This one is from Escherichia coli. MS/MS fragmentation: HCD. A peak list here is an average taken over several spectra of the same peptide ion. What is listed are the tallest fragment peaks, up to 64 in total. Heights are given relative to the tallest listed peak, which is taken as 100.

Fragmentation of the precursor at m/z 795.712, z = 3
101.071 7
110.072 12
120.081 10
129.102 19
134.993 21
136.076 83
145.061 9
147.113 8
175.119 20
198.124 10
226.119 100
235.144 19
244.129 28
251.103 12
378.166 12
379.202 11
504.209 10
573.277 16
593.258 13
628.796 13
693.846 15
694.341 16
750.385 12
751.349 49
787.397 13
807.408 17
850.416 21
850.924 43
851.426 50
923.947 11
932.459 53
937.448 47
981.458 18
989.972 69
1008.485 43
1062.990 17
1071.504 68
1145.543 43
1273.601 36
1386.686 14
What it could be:
- GSVYDYSNLIQHASVGNNQYR | 99%
PTMs: none
Formula: C103H153N31O35
Monoisotopic mass: 2384.1145 Da
Backbone bonds with an ion: 15 of 20
Ions assigned:
101.071	Q immonium
110.072	H immonium
136.076	Y immonium
145.061	b2
175.119	y1
226.119	b3-H2O
244.129	b3
251.103	YS internal
378.166	VYD internal
504.209	b5-H2O
573.277	y10²⁺
628.796	y11-NH3²⁺
693.846	y12²⁺
694.341	y12²⁺ 13C
750.385	y13²⁺
751.349	y6
807.408	y14²⁺
850.416	y7
850.924	y15²⁺
851.426	y15²⁺ 13C
923.947	y16-NH3²⁺
932.459	y16²⁺
937.448	y8
989.972	y17²⁺
1008.485	y9
1062.990	y18-NH3²⁺
1071.504	y18²⁺
1145.543	y10
1273.601	y11
1386.686	y12